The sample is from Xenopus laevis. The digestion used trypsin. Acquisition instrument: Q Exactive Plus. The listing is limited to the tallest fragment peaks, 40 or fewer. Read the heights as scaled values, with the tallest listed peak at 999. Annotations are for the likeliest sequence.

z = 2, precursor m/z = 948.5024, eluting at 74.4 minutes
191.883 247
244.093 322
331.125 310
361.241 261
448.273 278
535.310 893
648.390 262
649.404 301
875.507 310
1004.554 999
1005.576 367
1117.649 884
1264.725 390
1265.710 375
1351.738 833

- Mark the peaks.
  int QD 244.093 | int SQD 331.125 | y3 361.241 | y4 448.273 | y5 535.310 | y6 648.390 | y8 875.507 | y9 1004.554 | y10 1117.649 | y11 1264.725 | y12 1351.738

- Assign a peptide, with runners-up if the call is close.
  ISQDTSFLEQVLSSTIK
Confidence: 99%

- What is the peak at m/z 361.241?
  The peak at m/z 361.241 comes from y3, that is, the last 3 residues (TIK), charge 1+.

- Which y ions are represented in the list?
  y3, y4, y5, y6, y8, y9, y10, y11 and y12.